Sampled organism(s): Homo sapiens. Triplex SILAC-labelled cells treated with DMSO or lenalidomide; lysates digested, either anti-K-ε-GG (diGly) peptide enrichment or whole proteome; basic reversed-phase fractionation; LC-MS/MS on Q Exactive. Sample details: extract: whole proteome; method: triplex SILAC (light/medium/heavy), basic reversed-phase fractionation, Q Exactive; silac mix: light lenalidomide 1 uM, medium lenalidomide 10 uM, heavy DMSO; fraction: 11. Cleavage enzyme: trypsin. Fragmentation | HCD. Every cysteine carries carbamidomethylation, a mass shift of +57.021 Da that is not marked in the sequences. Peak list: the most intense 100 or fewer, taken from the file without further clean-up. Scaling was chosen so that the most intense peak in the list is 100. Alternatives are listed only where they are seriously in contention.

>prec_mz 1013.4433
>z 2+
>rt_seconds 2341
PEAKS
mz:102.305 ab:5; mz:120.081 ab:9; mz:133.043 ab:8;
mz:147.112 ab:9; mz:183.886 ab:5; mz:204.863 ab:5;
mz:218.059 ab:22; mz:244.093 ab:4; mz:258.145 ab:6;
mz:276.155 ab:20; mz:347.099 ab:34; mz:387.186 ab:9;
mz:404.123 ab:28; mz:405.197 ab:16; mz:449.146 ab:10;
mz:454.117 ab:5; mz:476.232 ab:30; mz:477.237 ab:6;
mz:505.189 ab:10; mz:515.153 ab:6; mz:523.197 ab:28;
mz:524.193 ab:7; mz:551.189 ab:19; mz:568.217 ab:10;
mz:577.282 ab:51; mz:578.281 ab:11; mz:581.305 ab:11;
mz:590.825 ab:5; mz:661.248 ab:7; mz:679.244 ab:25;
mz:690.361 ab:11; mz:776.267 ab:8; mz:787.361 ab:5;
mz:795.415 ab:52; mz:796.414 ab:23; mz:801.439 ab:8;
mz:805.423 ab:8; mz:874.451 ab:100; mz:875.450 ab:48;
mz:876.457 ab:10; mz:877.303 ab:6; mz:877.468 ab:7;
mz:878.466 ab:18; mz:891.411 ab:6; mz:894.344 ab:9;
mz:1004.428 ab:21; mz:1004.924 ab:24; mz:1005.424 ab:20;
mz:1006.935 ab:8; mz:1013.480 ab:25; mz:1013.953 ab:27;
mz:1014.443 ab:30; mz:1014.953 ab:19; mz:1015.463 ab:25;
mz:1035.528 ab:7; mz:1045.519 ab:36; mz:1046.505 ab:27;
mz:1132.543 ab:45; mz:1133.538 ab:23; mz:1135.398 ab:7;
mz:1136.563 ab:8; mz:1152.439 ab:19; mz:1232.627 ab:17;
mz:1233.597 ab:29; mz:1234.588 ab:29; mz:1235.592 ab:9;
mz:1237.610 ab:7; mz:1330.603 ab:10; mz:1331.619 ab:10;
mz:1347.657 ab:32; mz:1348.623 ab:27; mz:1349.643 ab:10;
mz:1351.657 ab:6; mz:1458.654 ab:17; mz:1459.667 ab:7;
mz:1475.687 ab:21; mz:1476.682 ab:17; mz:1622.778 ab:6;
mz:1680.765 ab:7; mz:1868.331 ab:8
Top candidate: CGEGFQNTSGNPSLTAEEK (confidence 99%)
Modified residues: only the fixed ones; Molecular formula: C82H128N24O34S; Mass error: -1.2 ppm; Matched intensity: 64%; From protein: DNA repair-scaffolding protein (SPIDR, Q14159); Taxon: Homo sapiens; Precursor neutral mass: 2024.872 Da
Peaks accounted for: {"120.081": "immonium F", "133.043": "a1", "147.112": "y1", "218.059": "b2", "244.093": "int GEG", "258.145": "y2-H2O", "276.155": "y2", "347.099": "b3", "387.186": "y3-H2O", "404.123": "b4", "405.197": "y3", "476.232": "y4", "477.237": "y4 iso1", "523.197": "a5", "551.189": "b5", "577.282": "y5", "578.281": "y5 iso1", "661.248": "b6-H2O", "679.244": "b6", "690.361": "y6", "776.267": "b7-NH3", "874.451": "y8", "875.450": "y8 iso1", "876.457": "y8 iso2", "877.303": "b8-NH3", "877.468": "y8 iso3", "894.344": "b8", "1004.428": "precursor-H2O 2+", "1004.924": "precursor-H2O 2+ iso1", "1005.424": "precursor-H2O 2+ iso2", "1045.519": "y10", "1132.543": "y11", "1133.538": "y11 iso1", "1135.398": "b11-NH3", "1152.439": "b11", "1233.597": "y12", "1330.603": "y13-NH3", "1347.657": "y13", "1458.654": "y14-NH3", "1459.667": "y14-NH3 iso1", "1475.687": "y14", "1476.682": "y14 iso1", "1622.778": "y15"}